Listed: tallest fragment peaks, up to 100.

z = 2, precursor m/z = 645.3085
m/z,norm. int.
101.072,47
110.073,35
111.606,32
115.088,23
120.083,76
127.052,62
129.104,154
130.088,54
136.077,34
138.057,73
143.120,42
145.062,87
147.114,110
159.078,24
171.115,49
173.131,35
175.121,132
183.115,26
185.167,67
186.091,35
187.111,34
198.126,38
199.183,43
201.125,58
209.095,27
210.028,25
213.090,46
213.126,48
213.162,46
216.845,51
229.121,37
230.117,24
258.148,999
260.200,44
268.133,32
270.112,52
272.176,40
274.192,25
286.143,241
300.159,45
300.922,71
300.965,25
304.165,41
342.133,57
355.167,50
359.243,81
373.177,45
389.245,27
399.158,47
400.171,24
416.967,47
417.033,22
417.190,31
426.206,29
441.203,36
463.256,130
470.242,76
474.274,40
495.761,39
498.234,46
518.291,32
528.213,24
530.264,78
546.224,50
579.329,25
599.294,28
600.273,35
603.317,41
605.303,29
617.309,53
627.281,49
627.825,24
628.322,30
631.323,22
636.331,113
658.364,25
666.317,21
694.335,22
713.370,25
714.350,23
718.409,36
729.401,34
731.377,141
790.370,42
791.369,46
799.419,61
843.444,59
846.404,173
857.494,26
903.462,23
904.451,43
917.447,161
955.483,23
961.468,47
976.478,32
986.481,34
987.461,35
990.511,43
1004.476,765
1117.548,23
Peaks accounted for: 175.12 is y1+ +R; 359.24 is y3+ +AI; 474.27 is y4+ +D; 603.32 is y5+ +E; 731.38 is y6+ +Q; 846.40 is y7+ +D; 917.45 is y8+ +A; 1004.48 is y9+ +S; 286.14 is b2+ +[Carbamidomethyl]-DL; 373.18 is b3+ +S; 713.37 is y6-H2O+; 714.35 is y6-NH3+; 268.13 is b2-H2O+; 355.17 is b3-H2O+; 426.21 is b4-H2O+; 145.06 is a1+; 258.15 is a2+; 159.08 is internal SA; 173.13 is internal LS-CO; 183.12 is internal LS-H2O; 201.13 is internal LS; 300.16 is internal DAI; 101.07 is imm Q
Rank 1: [Carbamidomethyl]-DLSADQEDAIR
Probability correct: 35%
Other possibilities: D[Carbamidomethyl]LSADQEDAIR 35%
Localization is not certain.
Neutral mass: 1288.602 Da

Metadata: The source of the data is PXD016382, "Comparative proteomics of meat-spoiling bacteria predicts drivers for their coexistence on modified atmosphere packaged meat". enzyme=trypsin. MS instrument: Q Exactive HF-X | fragmentation: HCD.